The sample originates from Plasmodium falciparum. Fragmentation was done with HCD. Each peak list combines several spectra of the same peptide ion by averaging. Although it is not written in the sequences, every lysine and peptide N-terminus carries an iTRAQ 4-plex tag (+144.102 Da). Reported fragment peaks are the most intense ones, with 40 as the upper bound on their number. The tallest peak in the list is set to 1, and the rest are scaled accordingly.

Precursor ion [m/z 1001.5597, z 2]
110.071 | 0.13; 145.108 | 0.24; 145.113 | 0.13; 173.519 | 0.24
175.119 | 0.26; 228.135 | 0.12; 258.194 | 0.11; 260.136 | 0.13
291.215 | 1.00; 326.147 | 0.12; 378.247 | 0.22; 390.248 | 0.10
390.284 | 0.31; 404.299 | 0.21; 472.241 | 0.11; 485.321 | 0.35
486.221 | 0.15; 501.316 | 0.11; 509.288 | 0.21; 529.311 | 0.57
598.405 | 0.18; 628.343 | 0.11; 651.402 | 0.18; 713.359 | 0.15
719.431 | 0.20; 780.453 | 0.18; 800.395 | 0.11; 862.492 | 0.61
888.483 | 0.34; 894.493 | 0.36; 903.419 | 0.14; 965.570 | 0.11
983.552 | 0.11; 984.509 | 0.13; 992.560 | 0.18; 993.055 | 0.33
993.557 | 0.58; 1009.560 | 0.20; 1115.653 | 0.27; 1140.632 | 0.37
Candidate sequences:
* KAYENVFPNNFVK, 99%
Elemental formula: C86[13C]9H144N21[15N]3O23; Theoretical neutral mass: 2001.1049 Da; Backbone bonds with an ion: 7 of 12; Order taken from the database: K1-Y3, P8-F11
Assignments: 291.22 = y1; 862.49 = y6; 993.56 = b6; 1140.63 = b7; 894.49 = b5; 993.06 = prec-NH3^2+; 390.28 = y2; 145.11 = cleaved tag; 1009.56 = y7; 780.45 = b4; 992.56 = prec-H2O^2+; 651.40 = b3; 326.15 = internal PNN; 965.57 = a6